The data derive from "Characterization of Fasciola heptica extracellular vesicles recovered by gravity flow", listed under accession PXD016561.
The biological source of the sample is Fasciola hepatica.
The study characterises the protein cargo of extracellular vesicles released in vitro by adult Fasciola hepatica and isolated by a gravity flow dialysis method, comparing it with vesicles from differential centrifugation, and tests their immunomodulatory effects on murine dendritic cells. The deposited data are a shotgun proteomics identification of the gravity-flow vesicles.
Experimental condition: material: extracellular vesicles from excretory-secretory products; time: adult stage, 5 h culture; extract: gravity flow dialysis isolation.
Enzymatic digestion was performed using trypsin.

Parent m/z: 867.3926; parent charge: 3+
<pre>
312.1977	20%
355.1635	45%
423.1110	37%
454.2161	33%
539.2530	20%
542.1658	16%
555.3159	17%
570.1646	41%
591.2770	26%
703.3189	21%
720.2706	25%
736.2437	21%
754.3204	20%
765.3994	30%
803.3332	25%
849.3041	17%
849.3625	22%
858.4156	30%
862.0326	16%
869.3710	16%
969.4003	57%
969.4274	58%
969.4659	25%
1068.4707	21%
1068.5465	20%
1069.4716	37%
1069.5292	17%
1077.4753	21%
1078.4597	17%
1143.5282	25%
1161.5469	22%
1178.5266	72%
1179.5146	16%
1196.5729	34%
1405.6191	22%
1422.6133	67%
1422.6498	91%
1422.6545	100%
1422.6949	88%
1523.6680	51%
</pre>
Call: C(cam)DM(ox)FPSLPLTPEQVTNYC(cam)QQR
Confidence in the match: 90%
PTMs: carbamidomethylation on C1, oxidation on M3 and carbamidomethylation on C18
Calculated monoisotopic mass: 2599.1505 Da
Backbone bonds with an ion: 7 of 20
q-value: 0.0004
Protein: Dipeptidyl peptidase 2 (D915_006213, A0A4E0RRJ1)
Species: Fasciola hepatica
Precursor neutral mass: 2599.156 Da
Residues whose order the peaks leave open: C1-F4, P5-L9, P11-Q13, T15-N16, C18-R21
Peaks accounted for: 355.16 = int PEQ; 570.16 = b4; 591.28 = y4; 703.32 = y11-NH3²⁺; 736.24 = b6-H2O; 754.32 = y5; 858.42 = y14-H2O²⁺; 969.43 = y7; 1068.47 = y8; 1077.48 = b9; 1178.53 = b10; 1179.51 = y9-NH3; 1405.62 = y11-NH3; 1422.65 = y11; 1523.67 = y12